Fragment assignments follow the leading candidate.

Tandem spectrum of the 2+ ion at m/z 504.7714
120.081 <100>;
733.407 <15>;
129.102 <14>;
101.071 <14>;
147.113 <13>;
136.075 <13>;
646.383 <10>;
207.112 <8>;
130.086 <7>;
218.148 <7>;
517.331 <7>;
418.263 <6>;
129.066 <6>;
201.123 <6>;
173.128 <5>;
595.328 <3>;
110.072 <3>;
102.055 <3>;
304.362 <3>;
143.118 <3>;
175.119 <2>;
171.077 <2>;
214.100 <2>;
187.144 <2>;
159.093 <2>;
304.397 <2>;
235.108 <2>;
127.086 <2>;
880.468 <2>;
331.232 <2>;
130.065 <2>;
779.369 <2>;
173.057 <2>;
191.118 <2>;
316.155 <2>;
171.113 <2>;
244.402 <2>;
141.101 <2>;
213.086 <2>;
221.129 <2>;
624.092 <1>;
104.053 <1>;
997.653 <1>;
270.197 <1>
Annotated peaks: a(1) 101.07; immonium E 102.06; immonium F 120.08; y(1)-H2O 129.10; y(1)-NH3 130.09; y(1) 147.11; y(2)-NH3 201.12; int(FS-CO) 207.11; y(2) 218.15; int(FS) 235.11; y(3) 331.23; y(4) 418.26; y(5) 517.33; y(7) 733.41; y(8) 880.47
Ranked matches:
1. QFSEVSLAK - near certain, 99%
Molecular formula: C45H73N11O15 | Explained intensity: 71% | Backbone bonds with an ion: 7 of 8 | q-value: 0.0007 | Precursor neutral mass: 1007.528 Da | Order taken from the database: S3-E4

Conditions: The sample under study is from Prorocentrum donghaiense. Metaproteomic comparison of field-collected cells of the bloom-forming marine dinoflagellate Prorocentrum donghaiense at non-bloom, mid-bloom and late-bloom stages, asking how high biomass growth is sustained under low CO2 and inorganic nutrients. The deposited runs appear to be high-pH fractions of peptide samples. Conditions of this sample: material: cells (field phytoplankton); setting: coastal sea, dinoflagellate bloom area; extract: tryptic peptides, high-pH reversed-phase fraction. The protease here was trypsin. Note that the data were acquired on Q Exactive HF with HCD fragmentation.